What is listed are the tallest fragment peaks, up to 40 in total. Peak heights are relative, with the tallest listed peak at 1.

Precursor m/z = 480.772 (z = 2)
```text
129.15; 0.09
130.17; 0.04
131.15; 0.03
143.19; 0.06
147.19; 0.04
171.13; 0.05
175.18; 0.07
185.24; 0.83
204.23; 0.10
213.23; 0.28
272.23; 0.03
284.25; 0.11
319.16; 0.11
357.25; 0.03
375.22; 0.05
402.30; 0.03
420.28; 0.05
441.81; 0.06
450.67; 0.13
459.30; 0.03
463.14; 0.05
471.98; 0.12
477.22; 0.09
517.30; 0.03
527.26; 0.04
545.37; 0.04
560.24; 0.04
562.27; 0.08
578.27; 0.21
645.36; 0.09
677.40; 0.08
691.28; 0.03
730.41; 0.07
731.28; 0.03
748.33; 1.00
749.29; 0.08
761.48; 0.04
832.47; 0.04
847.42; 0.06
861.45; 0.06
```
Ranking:
1. LVAVTGTN(+0.98)GK 98%
Monoisotopic mass: 959.5288 Da
Intensity explained: 77%
Precursor neutral mass: 959.529 Da
Order not fixed by the main ion series: none
Peak annotations:
```text
129.15; 0.09 = y1-H2O
130.17; 0.04 = ?
131.15; 0.03 = ?
143.19; 0.06 = ?
147.19; 0.04 = y1
171.13; 0.05 = ?
175.18; 0.07 = ?
185.24; 0.83 = a2
204.23; 0.10 = y2
213.23; 0.28 = b2
272.23; 0.03 = ?
284.25; 0.11 = b3
319.16; 0.11 = y3
357.25; 0.03 = ?
375.22; 0.05 = ?
402.30; 0.03 = y4-H2O
420.28; 0.05 = y4
441.81; 0.06 = ?
450.67; 0.13 = ?
459.30; 0.03 = y5-H2O
463.14; 0.05 = ?
471.98; 0.12 = parent-H2O(2+)
477.22; 0.09 = y5
517.30; 0.03 = ?
527.26; 0.04 = ?
545.37; 0.04 = ?
560.24; 0.04 = y6-H2O
562.27; 0.08 = ?
578.27; 0.21 = y6
645.36; 0.09 = ?
677.40; 0.08 = y7
691.28; 0.03 = ?
730.41; 0.07 = y8-H2O
731.28; 0.03 = y8-H2O iso1
748.33; 1.00 = y8
749.29; 0.08 = y8 iso1
761.48; 0.04 = ?
832.47; 0.04 = ?
847.42; 0.06 = y9
861.45; 0.06 = ?
```

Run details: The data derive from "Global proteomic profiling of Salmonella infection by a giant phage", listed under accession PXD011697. The sample was taken from Salmonella phage SPN3US. Conditions of this sample: material: cells; medium: M9CA medium with glucose. The enzyme used for digestion was trypsin. The data come from Orbitrap Fusion Lumos. Expect fragment mass errors of up to 0.5 m/z.